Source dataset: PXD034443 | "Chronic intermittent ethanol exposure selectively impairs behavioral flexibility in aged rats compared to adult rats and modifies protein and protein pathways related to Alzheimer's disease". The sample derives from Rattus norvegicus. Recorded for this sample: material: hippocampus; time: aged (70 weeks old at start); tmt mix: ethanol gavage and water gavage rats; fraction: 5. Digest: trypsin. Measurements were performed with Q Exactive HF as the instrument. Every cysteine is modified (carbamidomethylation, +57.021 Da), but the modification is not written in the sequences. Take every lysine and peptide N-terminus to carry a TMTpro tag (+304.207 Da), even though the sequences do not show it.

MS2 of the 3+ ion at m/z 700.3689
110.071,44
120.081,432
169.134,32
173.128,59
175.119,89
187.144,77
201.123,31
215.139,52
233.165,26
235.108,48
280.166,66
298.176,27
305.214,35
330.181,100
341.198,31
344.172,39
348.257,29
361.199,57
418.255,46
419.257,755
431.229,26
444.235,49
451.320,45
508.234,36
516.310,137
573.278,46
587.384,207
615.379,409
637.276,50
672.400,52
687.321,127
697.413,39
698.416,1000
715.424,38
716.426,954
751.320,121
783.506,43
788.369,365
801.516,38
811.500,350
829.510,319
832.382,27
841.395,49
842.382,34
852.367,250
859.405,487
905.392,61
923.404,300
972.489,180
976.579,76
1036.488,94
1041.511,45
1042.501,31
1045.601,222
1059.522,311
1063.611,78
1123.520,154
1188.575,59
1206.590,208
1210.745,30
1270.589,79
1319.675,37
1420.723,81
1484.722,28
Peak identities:
120.081 → Imm-F
173.128 → internal VT-CO
175.119 → y1
187.144 → internal TI-CO
201.123 → internal VT
215.139 → internal TI
235.108 → internal FS
280.166 → internal PVT-H2O
298.176 → internal PVT
305.214 → cleaved tag
344.172 → y2-NH3
361.199 → y2
419.257 → b1
444.235 → y3-CH4SO
508.234 → y3
516.310 → b2
573.278 → y4-CH4SO
587.384 → a3
615.379 → b3
637.276 → y4
687.321 → y5-CH4SO
698.416 → b4-H2O
716.426 → b4
751.320 → y5
788.369 → y6-CH4SO
801.516 → a5
811.500 → b5-H2O
829.510 → b5
852.367 → y6
859.405 → y7-CH4SO
905.392 → y7-H2O
923.404 → y7
972.489 → y8-CH4SO
976.579 → b6
1036.488 → y8
1045.601 → b7-H2O
1059.522 → y9-CH4SO
1063.611 → b7
1123.520 → y9
1206.590 → y10-CH4SO
1270.589 → y10
1319.675 → y11-CH4SO
1420.723 → y12-CH4SO
1484.722 → y12
First choice: NPVTIFSLATNEM(ox)WR
Match confidence: 0.99
Modifications: oxidation on M13 | Share of listed intensity explained: 91% | Cleavages seen: 14 of 14 | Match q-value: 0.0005 | Protein's organism: Rattus norvegicus | Neutral mass: 2098.085 Da | Order not fixed by the main ion series: none